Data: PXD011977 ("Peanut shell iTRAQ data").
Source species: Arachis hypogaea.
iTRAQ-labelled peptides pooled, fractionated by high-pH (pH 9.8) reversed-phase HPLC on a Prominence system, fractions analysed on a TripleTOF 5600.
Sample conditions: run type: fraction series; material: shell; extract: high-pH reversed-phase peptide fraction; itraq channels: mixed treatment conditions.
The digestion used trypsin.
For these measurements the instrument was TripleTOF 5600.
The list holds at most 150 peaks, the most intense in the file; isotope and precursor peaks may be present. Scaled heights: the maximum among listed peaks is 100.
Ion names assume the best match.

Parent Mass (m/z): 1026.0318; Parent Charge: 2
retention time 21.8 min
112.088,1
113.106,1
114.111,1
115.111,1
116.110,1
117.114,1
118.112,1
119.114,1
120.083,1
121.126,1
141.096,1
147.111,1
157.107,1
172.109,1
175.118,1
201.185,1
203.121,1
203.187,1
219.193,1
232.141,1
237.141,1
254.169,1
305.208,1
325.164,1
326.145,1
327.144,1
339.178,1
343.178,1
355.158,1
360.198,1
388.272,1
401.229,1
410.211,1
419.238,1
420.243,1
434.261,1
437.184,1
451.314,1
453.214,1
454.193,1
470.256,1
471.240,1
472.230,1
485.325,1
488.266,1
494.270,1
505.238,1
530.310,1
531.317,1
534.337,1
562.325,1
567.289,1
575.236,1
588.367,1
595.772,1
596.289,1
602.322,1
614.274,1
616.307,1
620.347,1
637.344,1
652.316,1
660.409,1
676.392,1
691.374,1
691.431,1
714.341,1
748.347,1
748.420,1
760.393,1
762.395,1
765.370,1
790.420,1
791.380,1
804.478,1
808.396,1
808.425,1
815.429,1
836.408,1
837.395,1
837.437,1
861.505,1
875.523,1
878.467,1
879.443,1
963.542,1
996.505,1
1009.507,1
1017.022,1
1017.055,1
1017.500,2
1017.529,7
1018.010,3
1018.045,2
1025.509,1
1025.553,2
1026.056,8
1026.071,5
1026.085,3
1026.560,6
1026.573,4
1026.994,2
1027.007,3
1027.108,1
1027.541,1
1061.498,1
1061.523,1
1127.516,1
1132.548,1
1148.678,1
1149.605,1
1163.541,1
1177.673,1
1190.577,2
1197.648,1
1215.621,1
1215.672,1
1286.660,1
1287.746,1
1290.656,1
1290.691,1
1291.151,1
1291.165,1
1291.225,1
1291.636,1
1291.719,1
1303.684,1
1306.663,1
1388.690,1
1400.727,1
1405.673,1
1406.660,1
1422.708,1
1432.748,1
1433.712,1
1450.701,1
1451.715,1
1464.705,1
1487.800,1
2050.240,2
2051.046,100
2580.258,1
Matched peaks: R-17 immonium at 112.09 | reporter ion at 113.11 | reporter ion at 114.11 | reporter ion at 115.11 | reporter ion at 116.11 | reporter ion at 117.11 | reporter ion at 118.11 | reporter ion at 119.11 | y1-18 at 157.11 | y1 at 175.12 | y2 at 232.14 | y3-17 at 343.18 | y3 at 360.20 | b3 at 401.23 | y4-17 at 471.24 | y4 at 488.27 | b10(2+) at 595.77 | b11(2+) at 652.32 | b6-17 at 748.35 | y6 at 748.42 | b6 at 765.37 | b7 at 836.41 | b14-18(2+) at 837.44 | y7 at 861.51 | parent-18(2+) at 1017.02 | parent-17(2+) at 1017.50 | parent-17(2+) iso1 at 1018.01 | b9 at 1061.52 | b10 at 1190.58 | y10-18 at 1197.65 | y11 at 1286.66 | y12 at 1400.73 | a12 at 1422.71 | b12-17 at 1433.71 | b12 at 1450.70 | b12 iso1 at 1451.72 | parent at 2051.05
Best hit: RPFYSNAPQEIFIQQGR
Chance of being right: 90%
Modifications: none
Formula: C93H139N27O26
Share of listed intensity explained: 59%
Bonds covered: 12 of 16
Order not shown by the fragments: R1-F3, Y4-S5, P8-Q9